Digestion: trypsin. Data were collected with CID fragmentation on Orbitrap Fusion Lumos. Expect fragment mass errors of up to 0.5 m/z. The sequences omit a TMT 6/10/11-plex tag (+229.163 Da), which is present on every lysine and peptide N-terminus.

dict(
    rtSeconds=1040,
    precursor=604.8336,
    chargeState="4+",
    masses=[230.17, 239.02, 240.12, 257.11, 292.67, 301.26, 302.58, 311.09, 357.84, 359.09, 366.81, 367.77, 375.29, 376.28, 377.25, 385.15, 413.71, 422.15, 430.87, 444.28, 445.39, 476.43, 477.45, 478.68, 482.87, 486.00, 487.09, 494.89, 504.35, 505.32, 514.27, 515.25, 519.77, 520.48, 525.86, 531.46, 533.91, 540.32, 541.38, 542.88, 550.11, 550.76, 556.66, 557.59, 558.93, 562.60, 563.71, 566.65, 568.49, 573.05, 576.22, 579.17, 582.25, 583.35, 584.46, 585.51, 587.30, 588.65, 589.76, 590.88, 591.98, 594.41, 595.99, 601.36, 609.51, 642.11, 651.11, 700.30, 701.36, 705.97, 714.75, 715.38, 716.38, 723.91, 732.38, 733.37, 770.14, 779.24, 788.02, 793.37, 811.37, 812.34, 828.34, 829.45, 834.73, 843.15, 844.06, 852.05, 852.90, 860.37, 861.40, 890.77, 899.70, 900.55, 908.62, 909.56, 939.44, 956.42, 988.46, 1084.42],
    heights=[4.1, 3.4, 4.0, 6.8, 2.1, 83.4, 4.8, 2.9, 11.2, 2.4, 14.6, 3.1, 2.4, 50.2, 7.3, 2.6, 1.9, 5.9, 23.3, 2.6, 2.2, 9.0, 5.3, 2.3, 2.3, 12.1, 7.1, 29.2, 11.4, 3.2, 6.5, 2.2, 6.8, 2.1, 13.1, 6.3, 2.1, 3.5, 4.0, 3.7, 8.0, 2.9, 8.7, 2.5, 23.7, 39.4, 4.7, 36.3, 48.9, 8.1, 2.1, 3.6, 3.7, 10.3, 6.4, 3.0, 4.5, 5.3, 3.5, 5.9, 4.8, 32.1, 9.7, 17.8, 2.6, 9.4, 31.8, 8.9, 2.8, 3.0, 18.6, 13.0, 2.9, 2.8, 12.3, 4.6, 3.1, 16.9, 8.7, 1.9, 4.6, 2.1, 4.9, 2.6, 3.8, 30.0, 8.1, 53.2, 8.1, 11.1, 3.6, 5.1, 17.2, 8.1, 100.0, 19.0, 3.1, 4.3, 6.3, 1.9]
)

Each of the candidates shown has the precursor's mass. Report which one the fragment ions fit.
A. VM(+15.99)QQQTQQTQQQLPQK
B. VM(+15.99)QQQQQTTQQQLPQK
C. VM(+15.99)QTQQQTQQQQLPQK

Best fit: B
Matched b and y ion counts: 14 for A, 16 for B and 10 for C.

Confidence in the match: 99%
Peaks accounted for: 301.26 is a1 | 366.81 is b4++ | 376.28 is y1 | 377.25 is y1 13C | 430.87 is b5++ | 476.43 is b2 | 486.00 is y6++ | 494.89 is b6++ | 504.35 is y2 | 505.32 is y2 13C | 558.93 is b7++ | 583.35 is y3-H2O | 587.30 is b3-NH3 | 601.36 is y3 | 642.11 is y9-H2O++ | 651.11 is y9++ | 714.75 is y10++ or b10-H2O++ | 723.91 is b10++ | 732.38 is b4 | 733.37 is b4 13C | 779.24 is y11++ or b11-H2O++ | 788.02 is b11++ | 843.15 is y12++ | 852.05 is b12++ | 860.37 is b5 | 861.40 is b5 13C | 899.70 is b13-H2O++ | 908.62 is b13++ | 988.46 is b6